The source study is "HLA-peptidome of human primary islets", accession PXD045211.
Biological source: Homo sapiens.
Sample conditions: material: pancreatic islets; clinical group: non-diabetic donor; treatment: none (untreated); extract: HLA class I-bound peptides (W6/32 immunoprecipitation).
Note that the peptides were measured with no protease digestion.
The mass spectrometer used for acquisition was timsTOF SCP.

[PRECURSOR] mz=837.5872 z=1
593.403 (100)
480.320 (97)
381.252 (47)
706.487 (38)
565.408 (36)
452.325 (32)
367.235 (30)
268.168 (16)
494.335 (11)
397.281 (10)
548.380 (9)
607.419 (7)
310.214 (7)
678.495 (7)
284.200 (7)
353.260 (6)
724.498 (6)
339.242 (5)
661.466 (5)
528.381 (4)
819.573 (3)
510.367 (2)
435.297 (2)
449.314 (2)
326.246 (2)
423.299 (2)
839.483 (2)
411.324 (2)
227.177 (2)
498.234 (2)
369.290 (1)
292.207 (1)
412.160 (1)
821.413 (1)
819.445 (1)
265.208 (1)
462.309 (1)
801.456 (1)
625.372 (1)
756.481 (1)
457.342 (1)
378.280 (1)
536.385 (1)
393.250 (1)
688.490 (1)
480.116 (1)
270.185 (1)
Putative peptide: PVLAVILI
Assignment confidence: 0.70
Also possible: LPVAVLLI 0.20
Another sequence also explains some of the peaks.
Explained peaks (first sequence):
227.177,y2-H2O
284.200,int(VLA)
310.214,b3
326.246,int(VIL)
353.260,a4
381.252,b4
397.281,int(LAVI)
452.325,a5
457.342,y4
462.309,b5-H2O
480.320,b5
528.381,y5
565.408,a6
593.403,b6
678.495,a7
688.490,b7-H2O
706.487,b7
819.573,parent-H2O